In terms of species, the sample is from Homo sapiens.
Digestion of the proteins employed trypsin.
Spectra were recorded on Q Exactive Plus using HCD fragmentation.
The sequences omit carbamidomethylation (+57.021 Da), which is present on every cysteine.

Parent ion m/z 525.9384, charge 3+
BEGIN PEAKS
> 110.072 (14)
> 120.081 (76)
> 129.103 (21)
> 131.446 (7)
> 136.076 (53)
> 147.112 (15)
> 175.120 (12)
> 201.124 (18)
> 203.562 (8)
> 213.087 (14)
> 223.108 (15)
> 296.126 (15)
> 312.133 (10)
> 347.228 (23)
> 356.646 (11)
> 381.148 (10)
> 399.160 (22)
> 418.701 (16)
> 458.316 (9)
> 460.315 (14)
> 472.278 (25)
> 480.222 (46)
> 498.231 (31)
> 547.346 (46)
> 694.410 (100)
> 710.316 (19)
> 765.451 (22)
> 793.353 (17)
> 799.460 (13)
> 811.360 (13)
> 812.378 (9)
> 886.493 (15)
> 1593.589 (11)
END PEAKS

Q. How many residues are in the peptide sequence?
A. Its length is 15 residues.

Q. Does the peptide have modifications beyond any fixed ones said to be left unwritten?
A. Modifications to report: none.

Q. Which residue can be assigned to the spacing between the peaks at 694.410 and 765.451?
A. Delta = 71.041; match: alanine (A) (residue mass 71.037).

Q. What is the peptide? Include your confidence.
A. SSHSVPDTAFSLSLK
Confidence: almost certain

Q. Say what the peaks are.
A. 694.410 is y6 | 120.081 is imm. F | 480.222 is b5-H2O | 547.346 is y5 | 498.231 is b5 | 347.228 is y3 | 399.160 is b4 | 765.451 is y7 | 129.103 is y1-H2O | 710.316 is b7 | 201.124 is int(SL) | 793.353 is b8-H2O | 147.112 is y1 | 110.072 is imm. H | 460.315 is y4 | 213.087 is int(PD) | 811.360 is b8 | 381.148 is b4-H2O | 312.133 is b3